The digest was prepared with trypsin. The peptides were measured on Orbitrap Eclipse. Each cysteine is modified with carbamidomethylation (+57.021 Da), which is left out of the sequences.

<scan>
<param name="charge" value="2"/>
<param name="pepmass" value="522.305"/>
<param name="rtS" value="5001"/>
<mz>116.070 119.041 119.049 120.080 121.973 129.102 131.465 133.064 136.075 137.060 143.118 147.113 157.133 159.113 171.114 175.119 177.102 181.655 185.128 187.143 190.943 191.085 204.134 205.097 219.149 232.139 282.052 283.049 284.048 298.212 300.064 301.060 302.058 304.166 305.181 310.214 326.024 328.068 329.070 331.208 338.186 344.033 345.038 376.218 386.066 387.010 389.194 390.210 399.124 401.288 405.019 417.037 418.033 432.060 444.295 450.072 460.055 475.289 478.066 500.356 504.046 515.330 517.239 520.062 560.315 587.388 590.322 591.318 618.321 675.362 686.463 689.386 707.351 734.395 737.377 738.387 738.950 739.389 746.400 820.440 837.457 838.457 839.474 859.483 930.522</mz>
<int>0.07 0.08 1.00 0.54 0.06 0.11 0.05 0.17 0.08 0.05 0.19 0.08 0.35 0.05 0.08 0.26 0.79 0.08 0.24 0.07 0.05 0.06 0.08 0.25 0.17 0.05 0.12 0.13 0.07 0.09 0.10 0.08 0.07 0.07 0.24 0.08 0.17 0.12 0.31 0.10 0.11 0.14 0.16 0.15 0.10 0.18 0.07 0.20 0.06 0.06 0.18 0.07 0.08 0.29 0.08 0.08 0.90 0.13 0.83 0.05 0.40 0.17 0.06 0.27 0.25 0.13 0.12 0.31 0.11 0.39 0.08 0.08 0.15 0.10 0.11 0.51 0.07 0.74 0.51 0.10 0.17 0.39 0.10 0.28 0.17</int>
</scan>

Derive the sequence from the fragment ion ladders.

Precursor at m/z 522.305 and 2+, hence neutral mass 1042.595 Da.

y series, read from the C-terminus, beginning at water plus a proton (19.018):
y1 175.119: +156.101 = R
y2 232.139: +57.020 = G
y3 331.208: +99.069 = V
y4 444.295: +113.087 = L/I
y5 515.330: +71.035 = A
y6 675.362: +160.032 = C(+57.02)
y7 746.400: +71.038 = A
y8 859.483: +113.083 = L/I
y9 930.522: +71.039 = A
Last y ion to whole peptide (MH+): 113.08 = L/I

b ions read from the N-terminal end; the starting point is a proton (1.007):
b2 185.128: +184.121 = possibly A + L/I (order not shown)
b3 298.212: +113.084 = L/I

The peptide comes out as LALACALVGR, calculated mass 1042.596 Da. The ladders do not distinguish L from I.

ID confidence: 99%
Assignments: a2 157.133, y1 175.119, b2 185.128, y2 232.139, b3 298.212, y3 331.208, y6++ 338.186, y4 444.295, y5 515.330, y6 675.362, y7 746.400, y8 859.483, y9 930.522